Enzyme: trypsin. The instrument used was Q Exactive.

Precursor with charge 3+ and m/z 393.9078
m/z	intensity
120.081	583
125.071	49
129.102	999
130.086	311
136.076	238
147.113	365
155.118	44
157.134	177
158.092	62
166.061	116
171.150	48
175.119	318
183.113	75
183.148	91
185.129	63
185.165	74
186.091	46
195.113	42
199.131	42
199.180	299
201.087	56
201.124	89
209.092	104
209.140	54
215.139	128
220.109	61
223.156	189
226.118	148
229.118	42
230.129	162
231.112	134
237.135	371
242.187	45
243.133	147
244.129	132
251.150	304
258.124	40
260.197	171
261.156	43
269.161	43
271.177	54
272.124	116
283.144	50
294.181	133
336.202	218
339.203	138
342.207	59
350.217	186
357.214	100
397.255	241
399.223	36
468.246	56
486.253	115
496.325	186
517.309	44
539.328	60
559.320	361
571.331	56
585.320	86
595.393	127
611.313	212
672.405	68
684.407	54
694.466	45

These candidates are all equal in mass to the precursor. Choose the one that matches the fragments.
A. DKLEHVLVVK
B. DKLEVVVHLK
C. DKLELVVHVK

Selected: B, DKLEVVVHLK. Tally of matched b and y ions: 6 for A, 12 for B and 6 for C.

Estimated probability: 0.99
Peaks accounted for: 129.102 (y(1)-H2O); 130.086 (y(1)-NH3); 147.113 (y(1)); 199.131 (y(3)++); 226.118 (b(2)-H2O); 242.187 (y(2)-H2O); 244.129 (b(2)); 260.197 (y(2)); 336.202 (int. VVH); 339.203 (b(3)-H2O); 350.217 (int. VHL); 357.214 (b(3)); 397.255 (y(3)); 468.246 (b(4)-H2O); 486.253 (b(4)); 496.325 (y(4)); 517.309 (b(9)++); 585.320 (b(5)); 595.393 (y(5)); 694.466 (y(6))